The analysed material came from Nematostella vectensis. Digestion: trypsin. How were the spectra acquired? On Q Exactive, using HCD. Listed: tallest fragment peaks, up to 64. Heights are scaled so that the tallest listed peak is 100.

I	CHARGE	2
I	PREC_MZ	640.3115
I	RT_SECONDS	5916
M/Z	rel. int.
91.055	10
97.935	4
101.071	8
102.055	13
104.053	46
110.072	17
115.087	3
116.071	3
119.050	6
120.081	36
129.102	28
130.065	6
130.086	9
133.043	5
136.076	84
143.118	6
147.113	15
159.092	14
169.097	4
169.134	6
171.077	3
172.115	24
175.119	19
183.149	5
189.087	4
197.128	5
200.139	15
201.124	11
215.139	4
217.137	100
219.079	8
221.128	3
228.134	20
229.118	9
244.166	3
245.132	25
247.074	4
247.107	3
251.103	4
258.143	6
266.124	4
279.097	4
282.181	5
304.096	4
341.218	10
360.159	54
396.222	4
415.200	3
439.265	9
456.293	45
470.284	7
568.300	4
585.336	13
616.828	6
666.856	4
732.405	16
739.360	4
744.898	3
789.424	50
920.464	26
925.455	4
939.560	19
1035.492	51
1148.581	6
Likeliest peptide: MLDMGFEPAIR (very strong)
Chemical formula: C56H90N14O16S2
Calculated monoisotopic mass: 1278.6101 Da
Intensity explained: 58%
Cleavages seen: 8 of 10
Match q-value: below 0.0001
Order not shown by the fragments: P8-I10
Assigned peaks:
| m/z | ion |
|---|---|
| 217.137 | a2 |
| 360.159 | b3 |
| 1035.492 | y9 |
| 789.424 | y7 |
| 104.053 | Imm-M |
| 456.293 | y4 |
| 120.081 | Imm-F |
| 920.464 | y8 |
| 245.132 | b2 |
| 175.119 | y1 |
| 732.405 | y6 |
| 585.336 | y5 |
| 102.055 | Imm-E |
| 201.124 | int(LD-CO) |
| 229.118 | int(LD) |
| 439.265 | y4-NH3 |
| 219.079 | int(DM-CO) |
| 1148.581 | y10 |
| 282.181 | int(PAI) |
| 304.096 | int(DMG) |
| 169.097 | int(PA) |
| 247.074 | int(DM) |